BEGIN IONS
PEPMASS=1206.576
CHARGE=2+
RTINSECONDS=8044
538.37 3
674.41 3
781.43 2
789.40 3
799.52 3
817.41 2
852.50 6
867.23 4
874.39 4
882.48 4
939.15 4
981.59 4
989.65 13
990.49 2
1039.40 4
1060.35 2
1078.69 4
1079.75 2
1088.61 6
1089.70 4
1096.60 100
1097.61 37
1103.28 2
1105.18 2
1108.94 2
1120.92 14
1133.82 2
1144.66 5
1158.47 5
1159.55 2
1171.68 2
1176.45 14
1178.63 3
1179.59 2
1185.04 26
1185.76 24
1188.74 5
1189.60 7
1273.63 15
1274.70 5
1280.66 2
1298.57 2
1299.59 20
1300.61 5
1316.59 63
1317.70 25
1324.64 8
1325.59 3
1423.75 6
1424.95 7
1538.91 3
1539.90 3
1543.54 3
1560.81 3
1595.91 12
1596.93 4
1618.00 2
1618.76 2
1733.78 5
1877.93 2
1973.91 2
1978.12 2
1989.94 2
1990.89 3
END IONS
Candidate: [+43.0058]-EYVTGSHGDVLDPFGGSIDIYK
Est. probability: 0.45
Other candidates: [+43.0058]-EYVTGSHGDVIDPFGGSIDIYK (0.45)
These differ only by I and L, which have the same mass.
Precursor neutral mass: 2411.137 Da
Marked peaks (best match):
538.37	y4
789.40	a7
799.52	b7-H2O
817.41	b7
852.50	y8
867.23	y16++
874.39	b8
939.15	y18++
981.59	y9-H2O
989.65	y19++ or b9
1078.69	y10-H2O
1079.75	y10-H2O iso1
1088.61	b10
1089.70	b10 iso1
1096.60	y10
1097.61	y10 iso1
1120.92	y21++
1298.57	b12-H2O
1299.59	b12-NH3
1300.61	b12-NH3 iso1
1316.59	b12
1317.70	b12 iso1
1324.64	y12
1325.59	y12 iso1
1423.75	y13
1424.95	y13 iso1
1538.91	y14
1560.81	b14
1595.91	y15
1596.93	y15 iso1
1733.78	a17
1978.12	y19
1989.94	b19
1990.89	b19 iso1

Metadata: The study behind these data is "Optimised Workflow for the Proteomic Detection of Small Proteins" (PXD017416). Sample organism: Bacillus subtilis subsp. subtilis str. 168. Experimental condition: strain: 168 trp+; material: cells; extract: Lys-C digest; method: LTQ Orbitrap Elite, CID. Spectra were acquired by CID fragmentation. Fragments were measured at unit resolution, so match them within 0.5 m/z.